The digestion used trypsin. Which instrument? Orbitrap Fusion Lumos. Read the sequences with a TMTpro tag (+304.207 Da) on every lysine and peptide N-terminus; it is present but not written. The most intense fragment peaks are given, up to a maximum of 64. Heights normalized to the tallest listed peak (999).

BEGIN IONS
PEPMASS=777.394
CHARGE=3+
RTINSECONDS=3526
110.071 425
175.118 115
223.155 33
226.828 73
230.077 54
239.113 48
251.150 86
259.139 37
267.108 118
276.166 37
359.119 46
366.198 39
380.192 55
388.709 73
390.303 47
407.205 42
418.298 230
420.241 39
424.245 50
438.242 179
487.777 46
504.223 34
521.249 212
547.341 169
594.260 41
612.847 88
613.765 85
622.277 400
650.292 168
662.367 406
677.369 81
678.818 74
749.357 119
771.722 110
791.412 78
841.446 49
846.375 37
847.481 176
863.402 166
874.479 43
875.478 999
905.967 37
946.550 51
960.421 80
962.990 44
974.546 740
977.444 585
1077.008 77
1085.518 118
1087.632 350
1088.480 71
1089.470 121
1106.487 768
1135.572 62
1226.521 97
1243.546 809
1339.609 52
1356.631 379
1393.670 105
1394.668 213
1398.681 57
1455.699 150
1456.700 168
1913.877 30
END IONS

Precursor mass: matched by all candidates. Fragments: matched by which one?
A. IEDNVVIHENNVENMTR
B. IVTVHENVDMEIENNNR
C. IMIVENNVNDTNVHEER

Chosen: A (IEDNVVIHENNVENMTR).

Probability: 0.99
What each peak is: y1 175.118, y2 276.166, y3 407.205, y4 521.249, y5 650.292, y6 749.357, y7 863.402, y8 977.444, y9 1106.487, y10 1243.546, y10++ 622.277, y11 1356.631, y11++ 678.818, y12 1455.699, b1 418.298, b2 547.341, b3 662.367, b5 875.478, b6 974.546, b7 1087.632, b8++ 612.847, b9++ 677.369, b11++ 791.412, y2-NH3 259.139, y4-NH3 504.223, y7-NH3 846.375, y8-NH3 960.421, y9-H2O 1088.480, y9-NH3 1089.470, y10-NH3 1226.521, y10-NH3++ 613.765, y11-NH3 1339.609, a1 390.303, a5 847.481, a6 946.550, precursor-NH3+++ 771.722, internal IH-CO 223.155, internal DN 230.077, internal HE-CO 239.113, internal IH 251.150, internal HE 267.108, internal EDN 359.119, internal IHE 380.192, imm(H) 110.071, y12 M+1 1456.700